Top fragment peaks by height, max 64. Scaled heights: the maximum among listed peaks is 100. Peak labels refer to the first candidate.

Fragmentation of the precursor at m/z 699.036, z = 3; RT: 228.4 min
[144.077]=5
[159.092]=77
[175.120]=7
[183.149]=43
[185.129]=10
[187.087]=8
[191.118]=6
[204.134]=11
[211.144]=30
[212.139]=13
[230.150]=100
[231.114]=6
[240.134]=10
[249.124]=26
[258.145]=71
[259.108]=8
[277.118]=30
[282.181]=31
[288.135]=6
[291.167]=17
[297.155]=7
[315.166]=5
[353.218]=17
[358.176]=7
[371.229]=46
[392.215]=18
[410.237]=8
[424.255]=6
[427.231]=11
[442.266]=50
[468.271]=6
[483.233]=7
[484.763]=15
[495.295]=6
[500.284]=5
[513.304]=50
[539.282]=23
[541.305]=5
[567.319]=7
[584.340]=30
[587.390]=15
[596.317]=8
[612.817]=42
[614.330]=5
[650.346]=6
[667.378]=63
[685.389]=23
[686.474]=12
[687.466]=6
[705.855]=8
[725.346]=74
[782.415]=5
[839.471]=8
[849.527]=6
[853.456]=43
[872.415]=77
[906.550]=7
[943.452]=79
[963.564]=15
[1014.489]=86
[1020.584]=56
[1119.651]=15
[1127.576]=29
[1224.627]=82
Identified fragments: 159.092 imm. W | 183.149 PL-CO internal | 185.129 LA internal | 204.134 y2 | 211.144 PL internal | 230.150 a2 | 231.114 FT-H2O internal | 240.134 b2-H2O | 249.124 FT internal | 258.145 b2 | 259.108 EF-H2O internal | 277.118 EF internal | 282.181 PLA internal | 288.135 TW internal | 291.167 y3 | 315.166 AAAT internal | 353.218 b3-H2O | 371.229 b3 | 392.215 y4 | 424.255 b4-H2O | 442.266 b4 | 495.295 b5-H2O | 500.284 PLAAF internal | 513.304 b5 | 539.282 y5 | 584.340 b6 | 612.817 y12++ | 667.378 b7-H2O | 685.389 b7 | 705.855 y13++ | 725.346 y7 | 853.456 b8-H2O | 872.415 y8 | 943.452 y9 | 1014.489 y10 | 1127.576 y11 | 1224.627 y12
Best candidate: (+57.02)-SLLAAATWPLAAFGEFTSGK
Confidence: 65%
Other contenders: none found

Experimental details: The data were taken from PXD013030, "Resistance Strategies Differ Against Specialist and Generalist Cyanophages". Recorded for this sample: organism: Synechococcus; treatment: cyanophage infection. The enzyme used for digestion was trypsin. Instrument: Q Exactive (fragmentation by HCD).